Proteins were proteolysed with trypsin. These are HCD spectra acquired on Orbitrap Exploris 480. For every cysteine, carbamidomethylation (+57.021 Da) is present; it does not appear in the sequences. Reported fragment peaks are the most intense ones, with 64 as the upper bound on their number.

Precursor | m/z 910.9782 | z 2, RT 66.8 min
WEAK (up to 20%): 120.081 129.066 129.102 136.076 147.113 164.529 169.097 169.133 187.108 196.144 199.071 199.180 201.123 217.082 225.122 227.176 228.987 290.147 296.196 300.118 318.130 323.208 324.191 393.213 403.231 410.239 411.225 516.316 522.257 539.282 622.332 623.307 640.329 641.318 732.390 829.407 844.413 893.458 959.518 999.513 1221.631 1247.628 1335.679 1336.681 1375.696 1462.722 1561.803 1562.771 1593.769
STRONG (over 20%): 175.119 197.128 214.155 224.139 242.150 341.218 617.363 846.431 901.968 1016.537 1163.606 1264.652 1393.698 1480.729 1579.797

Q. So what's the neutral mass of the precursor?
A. By the relation M = (m/z − 1.00728) × 2, M is 1819.942 Da.

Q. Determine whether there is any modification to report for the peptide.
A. None.

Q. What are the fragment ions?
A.
| m/z | ion |
|---|---|
| 120.081 | immonium F |
| 169.097 | int. VS-H2O |
| 175.119 | y1 |
| 187.108 | int. VS |
| 199.071 | int. SE-H2O |
| 199.180 | int. LL-CO |
| 214.155 | a2 |
| 217.082 | int. SE |
| 224.139 | b2-H2O |
| 225.122 | b2-NH3 |
| 227.176 | int. LL |
| 242.150 | b2 |
| 290.147 | y2 |
| 300.118 | int. SET-H2O |
| 318.130 | int. SET |
| 323.208 | b3-H2O |
| 324.191 | b3-NH3 |
| 341.218 | b3 |
| 403.231 | y3 |
| 410.239 | b4-H2O |
| 411.225 | b4-NH3 |
| 516.316 | y4 |
| 539.282 | b5-H2O |
| 617.363 | y5 |
| 640.329 | b6-H2O |
| 641.318 | b6-NH3 |
| 732.390 | y6 |
| 829.407 | y7-NH3 |
| 844.413 | b8-H2O |
| 846.431 | y7 |
| 901.968 | precursor-H2O++ |
| 959.518 | y8 |
| 999.513 | y9-NH3 |
| 1016.537 | y9 |
| 1163.606 | y10 |
| 1247.628 | y11-NH3 |
| 1264.652 | y11 |
| 1375.696 | y12-H2O |
| 1393.698 | y12 |
| 1462.722 | y13-H2O |
| 1480.729 | y13 |
| 1562.771 | y14-NH3 |
| 1579.797 | y14 |

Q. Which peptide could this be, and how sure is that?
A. QLVSETFGINDTLLDR
Assignment confidence: highly likely, 90%